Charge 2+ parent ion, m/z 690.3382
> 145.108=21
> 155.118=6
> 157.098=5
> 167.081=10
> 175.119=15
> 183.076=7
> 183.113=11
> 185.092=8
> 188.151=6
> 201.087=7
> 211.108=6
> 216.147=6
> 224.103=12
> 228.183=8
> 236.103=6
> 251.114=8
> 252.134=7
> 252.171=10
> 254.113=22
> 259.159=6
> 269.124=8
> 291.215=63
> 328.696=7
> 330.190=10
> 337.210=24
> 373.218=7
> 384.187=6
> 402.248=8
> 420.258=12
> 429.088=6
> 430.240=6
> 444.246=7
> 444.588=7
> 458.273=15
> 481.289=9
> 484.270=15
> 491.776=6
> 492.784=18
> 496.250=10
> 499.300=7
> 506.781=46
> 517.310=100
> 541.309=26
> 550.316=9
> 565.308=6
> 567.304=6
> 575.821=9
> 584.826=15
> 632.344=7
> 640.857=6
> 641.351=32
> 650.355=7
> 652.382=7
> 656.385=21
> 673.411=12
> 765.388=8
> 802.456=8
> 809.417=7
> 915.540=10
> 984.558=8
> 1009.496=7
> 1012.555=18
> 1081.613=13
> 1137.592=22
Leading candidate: [Acetyl]-ASPS[Phospho]LERPEK[iTRAQ4plex]
Reliability: 0.95
Modified residues: acetylation on the N-terminus, phosphorylation on S4 and an iTRAQ 4-plex tag on K10
Formula: C53[13C]3H95N15[15N]O22P
Precursor mass error: +0.2 ppm
Share of listed intensity explained: 52%
Cleavages seen: 7 of 9
Organism: Homo sapiens
Order not fixed by the main ion series: A1-S2, P3-S4
Ions assigned:
291.22: y1
420.26: y2
517.31: y3
673.41: y4
802.46: y5
915.54: y6
458.27: y6 2+
201.09: b2
402.25: y2-H2O
499.30: y3-H2O
656.39: y4-NH3
984.56: y7-H3PO4
492.78: y7-H3PO4 2+
1081.61: y8-H3PO4
541.31: y8-H3PO4 2+
584.83: y9-H3PO4 2+
183.08: b2-H2O
765.39: b7-H3PO4
496.25: b9-H3PO4 2+
641.35: parent-H3PO4 2+
157.10: internal-SP-CO
167.08: internal-SP-H2O
185.09: internal-SP
145.11: tag ion

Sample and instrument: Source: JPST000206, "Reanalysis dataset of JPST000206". This sample is of Homo sapiens origin. The proteins had been digested by trypsin. Data acquired on LTQ Orbitrap Velos.